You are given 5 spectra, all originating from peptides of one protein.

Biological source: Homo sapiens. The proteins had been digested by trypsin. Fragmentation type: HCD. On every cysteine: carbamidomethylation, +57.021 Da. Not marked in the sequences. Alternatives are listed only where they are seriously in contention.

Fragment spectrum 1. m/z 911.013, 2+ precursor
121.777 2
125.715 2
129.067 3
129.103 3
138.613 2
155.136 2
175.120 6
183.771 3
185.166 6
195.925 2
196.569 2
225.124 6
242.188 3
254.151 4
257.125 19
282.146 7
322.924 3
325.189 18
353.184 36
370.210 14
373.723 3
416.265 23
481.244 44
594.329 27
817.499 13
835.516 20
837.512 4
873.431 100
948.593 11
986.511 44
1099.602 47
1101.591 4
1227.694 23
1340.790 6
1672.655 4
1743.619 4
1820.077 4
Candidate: [Gln->pyro-Glu]-QIGAQLKLLPMNDQIR - 99%
Matched peaks: int GA 129.067, y1 175.120, b2 225.124, int LK 242.188, a3 254.151, int GAQ 257.125, b3 282.146, a4 325.189, b4 353.184, int IGAQ 370.210, y3 416.265, b5 481.244, b6 594.329, b8-18 817.499, b8 835.516, y7 873.431, b9 948.593, y8 986.511, y9 1099.602, y10 1227.694, y11 1340.790

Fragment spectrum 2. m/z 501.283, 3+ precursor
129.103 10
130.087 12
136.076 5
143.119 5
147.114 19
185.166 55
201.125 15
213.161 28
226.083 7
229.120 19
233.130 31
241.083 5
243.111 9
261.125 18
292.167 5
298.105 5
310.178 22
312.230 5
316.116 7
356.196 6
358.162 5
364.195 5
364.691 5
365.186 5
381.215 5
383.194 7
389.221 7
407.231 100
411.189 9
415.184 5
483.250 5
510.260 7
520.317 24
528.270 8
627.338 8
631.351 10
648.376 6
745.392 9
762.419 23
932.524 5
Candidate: LVVEEGLNQLPYK - 99%
Matched peaks: y1-18 129.103, y1-17 130.087, imm. Y 136.076, y1 147.114, a2 185.166, int VE-28 201.125, b2 213.161, int VE 229.120, int PY-28 233.130, int NQ 243.111, int PY 261.125, y2-18 292.167, int EEG-18 298.105, y2 310.178, b3 312.230, int EEG 316.116, int LNQ 356.196, int VEE 358.162, y3-18 389.221, y3 407.231, int VEEG 415.184, y4 520.317, b6 627.338, y5-17 631.351, y5 648.376, y6-17 745.392, y6 762.419, y8 932.524

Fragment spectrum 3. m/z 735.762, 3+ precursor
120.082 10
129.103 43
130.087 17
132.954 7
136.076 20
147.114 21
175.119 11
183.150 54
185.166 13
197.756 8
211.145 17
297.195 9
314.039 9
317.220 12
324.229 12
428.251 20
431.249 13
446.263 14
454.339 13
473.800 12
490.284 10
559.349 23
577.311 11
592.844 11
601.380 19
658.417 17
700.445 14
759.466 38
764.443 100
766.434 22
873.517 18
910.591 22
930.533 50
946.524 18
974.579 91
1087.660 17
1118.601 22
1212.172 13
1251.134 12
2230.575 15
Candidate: KVLLM[Oxidation]YPILSTGNTVIEAVK - 99%
Matched peaks: y1-18 129.103, y1-17 130.087, imm. Y 136.076, y1 147.114, b2-17 211.145, y3 317.220, b3-17 324.229, y4-18 428.251, b7^2 431.249, y4 446.263, b4 454.339, y5 559.349, b5 601.380, y6 658.417, b6-64 700.445, y7 759.466, b6 764.443, y8 873.517, y9 930.533, b8 974.579, b9 1087.660, y11 1118.601

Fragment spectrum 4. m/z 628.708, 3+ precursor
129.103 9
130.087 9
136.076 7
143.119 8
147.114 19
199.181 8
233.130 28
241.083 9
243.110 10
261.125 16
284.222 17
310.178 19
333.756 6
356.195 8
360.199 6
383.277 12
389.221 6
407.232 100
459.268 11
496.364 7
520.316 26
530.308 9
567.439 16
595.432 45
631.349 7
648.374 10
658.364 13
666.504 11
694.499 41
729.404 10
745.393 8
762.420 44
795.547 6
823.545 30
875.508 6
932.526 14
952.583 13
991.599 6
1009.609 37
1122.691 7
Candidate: LIRLVVEEGLNQLPYK - 99%
Matched peaks: y1-18 129.103, y1-17 130.087, imm. Y 136.076, y1 147.114, a2 199.181, int PY-28 233.130, int NQ 243.110, int PY 261.125, y2 310.178, int LNQ 356.195, b3 383.277, y3-18 389.221, y3 407.232, b4 496.364, y4 520.316, a5 567.439, b5 595.432, y5-17 631.349, y5 648.374, a6 666.504, b6 694.499, y6-17 745.393, y6 762.420, a7 795.547, b7 823.545, y7 875.508, y8 932.526, b8 952.583, b9-18 991.599, b9 1009.609, b10 1122.691

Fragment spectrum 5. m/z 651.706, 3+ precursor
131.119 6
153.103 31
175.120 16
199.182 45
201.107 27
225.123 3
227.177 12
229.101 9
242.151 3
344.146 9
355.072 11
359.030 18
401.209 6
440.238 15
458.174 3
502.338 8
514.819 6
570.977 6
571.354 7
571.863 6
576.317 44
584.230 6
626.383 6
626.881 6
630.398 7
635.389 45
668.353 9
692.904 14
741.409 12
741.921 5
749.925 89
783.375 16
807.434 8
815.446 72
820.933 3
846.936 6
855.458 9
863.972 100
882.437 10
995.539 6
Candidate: LLPMNDQIRELQTIIR - 99%
Matched peaks: y1 175.120, a2 199.182, int PM-28 201.107, b2 227.177, int PM 229.101, int QI 242.151, int PMND 458.174, y4 502.338, y8^2 514.819, y9^2 571.354, y14^3 576.317, y10-18^2 626.383, y10-17^2 626.881, y5 630.398, y10^2 635.389, y11^2 692.904, y12-17^2 741.409, y12^2 749.925, y13^2 815.446, y14-17^2 855.458, y14^2 863.972

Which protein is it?
Uracil phosphoribosyltransferase homolog (UPRT, Q96BW1).

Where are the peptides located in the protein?
QIGAQLKLLPMNDQIR (105-120), LLPMNDQIRELQTIIR (112-127), LIRLVVEEGLNQLPYK (143-158), LVVEEGLNQLPYK (146-158), KVLLMYPILSTGNTVIEAVK (233-252).

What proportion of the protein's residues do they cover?
Of the 309 residues in the protein, the peptides cover 59, or 19%.